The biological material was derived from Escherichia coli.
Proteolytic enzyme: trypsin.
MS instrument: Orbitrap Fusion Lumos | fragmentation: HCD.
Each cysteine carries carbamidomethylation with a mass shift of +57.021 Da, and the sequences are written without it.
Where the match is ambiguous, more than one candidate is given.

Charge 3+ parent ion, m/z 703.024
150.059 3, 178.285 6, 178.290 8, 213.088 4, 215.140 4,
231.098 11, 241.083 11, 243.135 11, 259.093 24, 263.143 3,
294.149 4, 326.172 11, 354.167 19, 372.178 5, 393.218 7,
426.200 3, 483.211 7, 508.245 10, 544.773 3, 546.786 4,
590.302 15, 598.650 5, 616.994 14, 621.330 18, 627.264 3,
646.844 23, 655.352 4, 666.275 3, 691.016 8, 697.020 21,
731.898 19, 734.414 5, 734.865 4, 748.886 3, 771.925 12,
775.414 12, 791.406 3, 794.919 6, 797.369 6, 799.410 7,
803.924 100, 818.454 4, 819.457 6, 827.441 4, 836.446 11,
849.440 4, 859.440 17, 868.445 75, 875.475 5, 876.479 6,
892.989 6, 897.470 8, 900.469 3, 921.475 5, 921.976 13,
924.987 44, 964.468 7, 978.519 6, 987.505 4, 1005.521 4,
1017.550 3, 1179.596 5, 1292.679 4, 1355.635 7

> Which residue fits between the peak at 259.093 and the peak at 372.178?
The step is 113.085; leucine or isoleucine (L/I) has residue mass 113.084 and matches it.

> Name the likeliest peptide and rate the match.
- EEIEGSGILSKDDIIDVM(+15.99)K | 99%

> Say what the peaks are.
215.140 [int EI-CO] | 231.098 [a_2] | 241.083 [b_2-H2O] | 243.135 [int EI] | 259.093 [b_2] | 294.149 [y_2] | 354.167 [b_3-H2O] | 372.178 [b_3] | 393.218 [y_3] | 483.211 [b_4-H2O] | 508.245 [y_4] | 546.786 [y_9^2] | 590.302 [y_10^2] | 616.994 [y_17^3] | 621.330 [y_5] | 627.264 [b_6-H2O] | 646.844 [y_11^2] | 697.020 [prec-H2O^3] | 731.898 [y_13^2] | 734.414 [y_6] | 734.865 [b_14-H2O^2] | 771.925 [y_15-CH4SO^2] | 775.414 [y_14^2] | 791.406 [b_15-H2O^2] | 794.919 [y_15-H2O^2] | 797.369 [b_8-H2O] | 803.924 [y_15^2] | 836.446 [y_16-CH4SO^2] | 849.440 [y_7] | 859.440 [y_16-H2O^2] | 868.445 [y_16^2] | 892.989 [y_17-CH4SO^2] | 900.469 [y_8-CH4SO] | 924.987 [y_17^2] | 964.468 [y_8] | 1179.596 [y_10] | 1292.679 [y_11] | 1355.635 [b_13-H2O]